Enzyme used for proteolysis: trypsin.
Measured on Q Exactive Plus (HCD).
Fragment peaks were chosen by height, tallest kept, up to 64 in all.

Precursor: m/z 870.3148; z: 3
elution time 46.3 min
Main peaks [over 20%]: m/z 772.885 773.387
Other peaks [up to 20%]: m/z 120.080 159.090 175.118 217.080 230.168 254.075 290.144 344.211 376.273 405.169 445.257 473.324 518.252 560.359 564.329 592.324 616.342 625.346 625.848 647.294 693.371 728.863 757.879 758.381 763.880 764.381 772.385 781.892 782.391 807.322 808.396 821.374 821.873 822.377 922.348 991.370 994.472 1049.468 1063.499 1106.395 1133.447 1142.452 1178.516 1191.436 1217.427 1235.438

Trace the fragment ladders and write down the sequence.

A precursor at m/z 870.3148 with charge 3+ means a neutral mass of 2607.923 Da.

y series read C-terminus first; origin at water plus a proton (19.018):
y1 175.118: +156.100 = R
y2 290.144: +115.026 = D
y3 405.169: +115.025 = D
y4 518.252: +113.083 = L/I
y5 647.294: +129.042 = E
y6 807.322: +160.028 = C(+57.02)
y7 922.348: +115.026 = D
End of the y ladder to MH+: 1686.58 = a gap, not read here

b series | from N-terminus | start H+ (1.007):
b1 344.211: +343.204 = N with the terminal +229.16
b2 445.257: +101.046 = T
b3 592.324: +147.067 = F
b4 693.371: +101.047 = T
b5 808.396: +115.025 = D
b6 994.472: +186.076 = W

Given the precursor mass, the b ion at 994.472 and the y ion at 922.348 break bonds that are 693.12 apart: a gap, not read here

Partial sequence: (tmt)-NTFTDW[gap 693.12]DC(cam)ELDDR. L is written for L/I.

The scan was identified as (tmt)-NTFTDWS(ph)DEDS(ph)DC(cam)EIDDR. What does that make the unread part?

693.12 Da is S(ph)DEDS(ph), whose residues add up to 693.093.
Whole peptide: calculated 2607.919 Da, measured 2607.923.

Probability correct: 99%
Annotation: {"immonium F": 120.08, "immonium W": 159.09, "y1": 175.12, "intact tag": 230.17, "y2": 290.14, "b1": 344.21, "y3": 405.17, "b2": 445.26, "y4": 518.25, "a3": 564.33, "b3": 592.32, "y5": 647.29, "b4": 693.37, "y6": 807.32, "b5": 808.40, "y7": 922.35, "y8-H3PO4": 991.37, "b6": 994.47, "b7-H3PO4": 1063.50, "y9-H3PO4": 1106.40, "b8-H3PO4": 1178.52, "y10-H3PO4": 1235.44}